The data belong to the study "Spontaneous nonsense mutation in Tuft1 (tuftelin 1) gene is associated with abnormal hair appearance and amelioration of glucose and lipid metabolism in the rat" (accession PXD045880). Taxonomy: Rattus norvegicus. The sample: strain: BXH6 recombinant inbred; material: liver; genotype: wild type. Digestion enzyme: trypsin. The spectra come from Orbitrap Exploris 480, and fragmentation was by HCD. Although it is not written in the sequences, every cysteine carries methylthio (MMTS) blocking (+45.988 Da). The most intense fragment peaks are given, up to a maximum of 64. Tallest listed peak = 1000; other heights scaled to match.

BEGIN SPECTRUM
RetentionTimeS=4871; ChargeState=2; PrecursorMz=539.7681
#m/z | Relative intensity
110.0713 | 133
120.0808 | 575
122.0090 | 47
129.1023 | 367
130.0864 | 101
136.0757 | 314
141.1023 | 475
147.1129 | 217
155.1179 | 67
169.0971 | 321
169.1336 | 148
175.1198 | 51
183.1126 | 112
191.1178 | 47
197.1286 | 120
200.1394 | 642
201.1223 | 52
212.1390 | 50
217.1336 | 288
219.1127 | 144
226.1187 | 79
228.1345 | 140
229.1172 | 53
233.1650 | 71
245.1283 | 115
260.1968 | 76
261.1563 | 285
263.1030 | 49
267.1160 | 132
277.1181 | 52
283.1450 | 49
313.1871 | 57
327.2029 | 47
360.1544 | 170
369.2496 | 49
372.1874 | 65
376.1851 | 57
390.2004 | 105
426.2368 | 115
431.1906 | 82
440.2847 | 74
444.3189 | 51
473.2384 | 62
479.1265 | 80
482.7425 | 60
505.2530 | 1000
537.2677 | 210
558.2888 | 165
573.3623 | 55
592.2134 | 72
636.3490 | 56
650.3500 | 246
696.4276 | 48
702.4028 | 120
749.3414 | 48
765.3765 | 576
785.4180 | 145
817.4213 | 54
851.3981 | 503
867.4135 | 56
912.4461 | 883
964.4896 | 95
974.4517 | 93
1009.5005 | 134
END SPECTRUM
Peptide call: NLCEEALLK
Probability correct: 99%
Other possibilities: none found
PTMs: only the fixed ones; Formula: C45H79N11O15S2; Theoretical neutral mass: 1077.5199 Da; Precursor error: +1.7 ppm; Share of listed intensity explained: 22%; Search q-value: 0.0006; Organism: Rattus norvegicus; Measured neutral mass: 1077.522 Da; Order not shown by the fragments: A6-L7
Fragment ions:
y1-H2O 129.1023
y1-NH3 130.0864
y1 147.1129
a2 200.1394
b2 228.1345
y2 260.1968
y4 444.3189
y8²⁺ 482.7425
y5 573.3623
y6 702.4028
y7 851.3981
y8 964.4896